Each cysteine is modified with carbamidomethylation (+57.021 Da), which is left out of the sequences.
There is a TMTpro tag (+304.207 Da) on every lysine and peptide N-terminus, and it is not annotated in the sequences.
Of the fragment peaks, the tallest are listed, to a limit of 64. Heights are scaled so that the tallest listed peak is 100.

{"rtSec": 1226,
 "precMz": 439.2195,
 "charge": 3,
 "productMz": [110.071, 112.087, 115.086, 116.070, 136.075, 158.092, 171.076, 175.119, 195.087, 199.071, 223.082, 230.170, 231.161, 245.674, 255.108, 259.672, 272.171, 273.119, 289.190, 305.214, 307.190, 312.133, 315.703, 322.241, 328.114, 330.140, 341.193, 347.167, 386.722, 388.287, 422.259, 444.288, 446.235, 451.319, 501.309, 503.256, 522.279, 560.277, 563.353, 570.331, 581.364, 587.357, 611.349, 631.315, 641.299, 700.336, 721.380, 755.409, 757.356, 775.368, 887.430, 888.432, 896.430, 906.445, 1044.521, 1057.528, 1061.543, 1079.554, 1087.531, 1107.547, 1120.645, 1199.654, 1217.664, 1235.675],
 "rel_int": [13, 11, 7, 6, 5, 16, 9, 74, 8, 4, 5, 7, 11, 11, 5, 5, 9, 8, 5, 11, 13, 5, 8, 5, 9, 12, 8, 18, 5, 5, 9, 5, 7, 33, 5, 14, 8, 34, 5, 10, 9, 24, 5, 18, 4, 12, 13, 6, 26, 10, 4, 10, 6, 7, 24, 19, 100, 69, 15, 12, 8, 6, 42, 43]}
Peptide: RGS[+79.9663]AGGVGDR
Match probability: 0.99
Other candidates: n/a
Formula: C43[13C]7H88N17[15N]2O20P
Precursor error: +0.0 ppm
Explained intensity: 34%
From protein: Protein TMED8 (Tmed8, Q3UHI4)
Location: 19-28
Organism: Mus musculus
Neutral mass: 1314.637 Da
Stretches of unproven order: G8-D9
Assignments:
y1 +R 175.119
y3 +GD 347.167
y4 +V 446.235
y5 +G 503.256
y6 +G 560.277
y7 +A 631.315
b1^2+ +R 231.161
b2^2+ +G 259.672
y1-NH3 158.092
y2-NH3 273.119
y3-NH3 330.140
y8-H3PO4 700.336
y9-H3PO4 757.356
b2-NH3 501.309
b3-H3PO4 587.357
b6-H3PO4^2+ 386.722
b9-H3PO4^2+ 522.279
R-NH3 immonium 112.087
whole tag 305.214

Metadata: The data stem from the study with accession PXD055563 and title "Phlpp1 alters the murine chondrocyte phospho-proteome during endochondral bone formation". The biological material was derived from Mus musculus. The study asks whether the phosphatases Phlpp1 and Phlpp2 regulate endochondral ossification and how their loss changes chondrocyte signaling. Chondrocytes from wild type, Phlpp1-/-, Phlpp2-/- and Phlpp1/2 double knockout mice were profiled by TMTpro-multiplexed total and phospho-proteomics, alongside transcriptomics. Sample details: material: chondrocytes; extract: phosphopeptide enriched (Fe-NTA); fraction: 09. Proteolytic enzyme: trypsin. Instrument for these spectra: Orbitrap Fusion Lumos.